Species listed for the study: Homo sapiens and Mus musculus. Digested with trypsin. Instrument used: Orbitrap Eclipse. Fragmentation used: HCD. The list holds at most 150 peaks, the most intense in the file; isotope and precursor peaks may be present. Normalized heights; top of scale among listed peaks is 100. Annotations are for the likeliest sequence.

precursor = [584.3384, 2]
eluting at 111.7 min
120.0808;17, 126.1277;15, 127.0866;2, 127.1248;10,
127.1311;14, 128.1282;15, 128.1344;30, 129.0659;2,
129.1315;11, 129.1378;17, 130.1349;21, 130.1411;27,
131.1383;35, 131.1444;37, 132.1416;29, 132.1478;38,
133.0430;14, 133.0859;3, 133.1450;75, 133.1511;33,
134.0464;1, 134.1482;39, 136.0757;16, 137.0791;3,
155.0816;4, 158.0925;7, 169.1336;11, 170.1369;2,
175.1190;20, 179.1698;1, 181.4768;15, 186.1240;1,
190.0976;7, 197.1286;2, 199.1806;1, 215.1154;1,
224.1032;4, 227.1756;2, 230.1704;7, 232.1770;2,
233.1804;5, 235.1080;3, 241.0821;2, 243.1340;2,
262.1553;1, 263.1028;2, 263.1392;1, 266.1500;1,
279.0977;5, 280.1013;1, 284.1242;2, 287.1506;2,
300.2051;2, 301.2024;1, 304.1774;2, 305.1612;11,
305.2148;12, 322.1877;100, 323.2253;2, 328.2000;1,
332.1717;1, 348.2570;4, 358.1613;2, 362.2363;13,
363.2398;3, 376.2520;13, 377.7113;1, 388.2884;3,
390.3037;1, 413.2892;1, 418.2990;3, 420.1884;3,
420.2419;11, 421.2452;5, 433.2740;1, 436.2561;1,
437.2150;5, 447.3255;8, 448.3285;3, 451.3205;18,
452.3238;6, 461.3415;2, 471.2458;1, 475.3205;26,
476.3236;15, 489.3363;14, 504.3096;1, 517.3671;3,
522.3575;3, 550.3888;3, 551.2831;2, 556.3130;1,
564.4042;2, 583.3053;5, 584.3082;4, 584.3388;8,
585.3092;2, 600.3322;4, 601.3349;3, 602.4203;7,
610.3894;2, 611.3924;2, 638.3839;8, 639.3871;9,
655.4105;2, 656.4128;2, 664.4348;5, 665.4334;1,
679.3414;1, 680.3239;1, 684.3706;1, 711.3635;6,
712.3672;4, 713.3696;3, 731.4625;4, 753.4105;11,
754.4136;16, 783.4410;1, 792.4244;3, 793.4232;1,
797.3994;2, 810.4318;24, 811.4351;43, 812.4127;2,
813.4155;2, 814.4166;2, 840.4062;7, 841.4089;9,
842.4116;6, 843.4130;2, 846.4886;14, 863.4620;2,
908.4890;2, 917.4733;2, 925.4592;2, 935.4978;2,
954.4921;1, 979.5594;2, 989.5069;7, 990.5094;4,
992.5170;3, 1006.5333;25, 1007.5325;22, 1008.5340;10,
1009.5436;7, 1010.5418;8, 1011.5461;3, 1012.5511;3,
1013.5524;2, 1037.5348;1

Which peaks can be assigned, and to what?
120.0808 [imm. F] | 126.1277 [reporter] | 127.1248 [reporter] | 127.1311 [reporter] | 128.1282 [reporter] | 128.1344 [reporter] | 129.1315 [reporter] | 129.1378 [reporter] | 130.1349 [reporter] | 130.1411 [reporter] | 131.1383 [reporter] | 131.1444 [reporter] | 132.1416 [reporter] | 132.1478 [reporter] | 133.1450 [reporter] | 133.1511 [reporter] | 134.1482 [reporter] | 158.0925 [y1-NH3] | 175.1190 [y1] | 304.1774 [y2-H2O] | 305.1612 [y2-NH3] | 305.2148 [intact tag] | 322.1877 [y2] | 348.2570 [a1] | 358.1613 [internal LED] | 376.2520 [b1] | 420.1884 [y3-NH3] | 437.2150 [y3] | 461.3415 [a2] | 471.2458 [internal LLED] | 489.3363 [b2] | 584.3388 [parent++] | 602.4203 [b3] | 679.3414 [y5] | 731.4625 [b4] | 792.4244 [y6] | 793.4232 [y6 iso1] | 846.4886 [b5]

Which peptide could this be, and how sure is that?
[+304.2071]-ALLEDFR, very high

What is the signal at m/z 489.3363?
The peak at m/z 489.3363 is the ion b2, which here means the first 2 residues (AL), charge 1+.

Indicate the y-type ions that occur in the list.
y1, y2, y3, y5 and y6.

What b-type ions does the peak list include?
b1, b2, b3, b4 and b5.

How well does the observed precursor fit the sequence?
Theory gives m/z 584.3383; the error is then +0.2 ppm.